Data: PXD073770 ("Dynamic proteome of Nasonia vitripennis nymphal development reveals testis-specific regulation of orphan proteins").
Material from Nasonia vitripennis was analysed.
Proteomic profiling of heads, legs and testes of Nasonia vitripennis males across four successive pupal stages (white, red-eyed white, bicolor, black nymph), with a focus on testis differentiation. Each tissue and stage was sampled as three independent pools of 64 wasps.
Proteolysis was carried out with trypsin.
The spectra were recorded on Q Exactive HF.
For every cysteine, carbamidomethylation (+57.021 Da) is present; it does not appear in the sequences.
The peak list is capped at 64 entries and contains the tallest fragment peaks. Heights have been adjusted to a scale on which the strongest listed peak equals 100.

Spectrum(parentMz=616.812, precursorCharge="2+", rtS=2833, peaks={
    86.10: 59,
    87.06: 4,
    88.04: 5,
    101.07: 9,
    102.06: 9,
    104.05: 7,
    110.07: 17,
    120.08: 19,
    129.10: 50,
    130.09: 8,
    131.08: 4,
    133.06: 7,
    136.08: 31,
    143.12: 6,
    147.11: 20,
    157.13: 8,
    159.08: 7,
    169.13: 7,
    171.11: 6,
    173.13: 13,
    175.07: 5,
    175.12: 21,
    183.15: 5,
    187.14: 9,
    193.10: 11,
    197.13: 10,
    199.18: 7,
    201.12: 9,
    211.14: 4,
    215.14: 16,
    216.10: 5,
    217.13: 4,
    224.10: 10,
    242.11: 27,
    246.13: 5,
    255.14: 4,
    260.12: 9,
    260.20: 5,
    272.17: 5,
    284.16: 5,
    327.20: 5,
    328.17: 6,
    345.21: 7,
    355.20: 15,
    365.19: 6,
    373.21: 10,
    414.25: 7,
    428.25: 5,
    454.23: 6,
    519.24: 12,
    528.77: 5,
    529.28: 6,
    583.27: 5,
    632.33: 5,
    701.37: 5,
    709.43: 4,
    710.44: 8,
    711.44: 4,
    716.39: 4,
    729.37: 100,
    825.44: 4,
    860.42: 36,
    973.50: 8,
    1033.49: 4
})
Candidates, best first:
1. ASTLMPLGGEEK | very high
Modifications: none
Monoisotopic mass: 1231.6118 Da
Explained intensity: 64%
Backbone bonds with an ion: 7 of 11
Neutral mass: 1231.609 Da
Stretches of unproven order: A1-S2, G8-E11
Labelled peaks: y1 147.11 | y5 519.24 | y6 632.33 | y7 729.37 | y7++ 365.19 | y8 860.42 | y9 973.50 | b2 159.08 | b3 260.12 | b4 373.21 | y1-H2O 129.10 | y1-NH3 130.09 | y10-H2O++ 528.77 | b3-H2O 242.11 | b4-H2O 355.20 | a2 131.08 | a4 345.21 | int LG-CO 143.12 | int LG 171.11 | int PL-CO 183.15 | int TL-CO 187.14 | int TL-H2O 197.13 | int PL 211.14 | int TL 215.14 | int PLGGE 454.23 | int PLGGEE 583.27 | immonium L/I 86.10 | immonium E 102.06 | immonium M 104.05 | y10-H2O++ 13C 529.28